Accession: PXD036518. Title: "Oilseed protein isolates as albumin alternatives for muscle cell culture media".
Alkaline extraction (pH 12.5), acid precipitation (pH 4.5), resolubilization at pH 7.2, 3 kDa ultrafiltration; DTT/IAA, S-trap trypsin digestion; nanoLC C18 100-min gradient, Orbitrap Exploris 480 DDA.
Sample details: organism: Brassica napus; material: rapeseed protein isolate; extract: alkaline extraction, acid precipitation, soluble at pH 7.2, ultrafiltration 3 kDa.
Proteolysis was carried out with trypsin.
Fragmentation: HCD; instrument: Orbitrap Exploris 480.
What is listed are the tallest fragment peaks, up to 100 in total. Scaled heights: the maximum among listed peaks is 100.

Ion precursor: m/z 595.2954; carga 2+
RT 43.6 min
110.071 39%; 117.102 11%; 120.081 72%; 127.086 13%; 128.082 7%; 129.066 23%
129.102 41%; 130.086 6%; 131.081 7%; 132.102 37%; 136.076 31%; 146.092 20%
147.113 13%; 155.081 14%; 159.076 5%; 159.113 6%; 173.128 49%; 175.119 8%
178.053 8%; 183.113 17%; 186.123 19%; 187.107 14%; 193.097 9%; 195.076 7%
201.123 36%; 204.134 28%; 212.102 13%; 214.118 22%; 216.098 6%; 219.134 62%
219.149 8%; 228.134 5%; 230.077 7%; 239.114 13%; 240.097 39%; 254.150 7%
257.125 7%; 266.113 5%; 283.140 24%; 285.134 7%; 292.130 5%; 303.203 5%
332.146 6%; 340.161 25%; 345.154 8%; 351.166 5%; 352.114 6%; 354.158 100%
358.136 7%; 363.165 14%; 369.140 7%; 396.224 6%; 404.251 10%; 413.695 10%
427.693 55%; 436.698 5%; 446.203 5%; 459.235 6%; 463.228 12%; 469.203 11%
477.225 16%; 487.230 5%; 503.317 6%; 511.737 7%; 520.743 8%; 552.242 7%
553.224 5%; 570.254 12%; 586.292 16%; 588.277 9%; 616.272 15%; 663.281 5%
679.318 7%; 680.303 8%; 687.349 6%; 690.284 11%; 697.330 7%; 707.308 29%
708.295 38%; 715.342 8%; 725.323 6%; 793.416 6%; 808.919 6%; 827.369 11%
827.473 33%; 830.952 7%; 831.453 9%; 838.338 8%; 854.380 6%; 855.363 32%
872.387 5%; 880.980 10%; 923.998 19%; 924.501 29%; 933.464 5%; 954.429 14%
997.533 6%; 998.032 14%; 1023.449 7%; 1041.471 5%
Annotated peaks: 110.071 [Imm-H]; 120.081 [Imm-F]; 132.102 [y1]; 159.113 [internal VS-CO]; 187.107 [internal VS]; 201.123 [y2-H2O]; 219.134 [y2]; 239.114 [b2-H2O]; 240.097 [b2-NH3]; 257.125 [b2]; 285.134 [internal HF]; 332.146 [internal ETT]; 340.161 [internal TTH]; 354.158 [b6-H2O++]; 363.165 [b6++]; 369.140 [b3-NH3]; 427.693 [b7-H2O++]; 436.698 [b7++]; 469.203 [b4-H2O]; 477.225 [b8-H2O++]; 487.230 [internal TTHF]; 520.743 [b9-H2O++]; 570.254 [b5-H2O]; 586.292 [prec-H2O++]; 697.330 [a6]; 707.308 [b6-H2O]; 708.295 [b6-NH3]; 725.323 [b6]; 854.380 [b7-H2O]; 855.363 [b7-NH3]; 872.387 [b7]; 933.464 [y8]; 954.429 [b8-NH3]; 1041.471 [b9-NH3]
Peptide call: QQETTHFVSL
Assignment confidence: 99%
Also possible: n/a
Calculated mass: 1188.5775 Da; Mass error: -1.1 ppm; Share of listed intensity explained: 49%; Backbone bonds with an ion: 5 of 9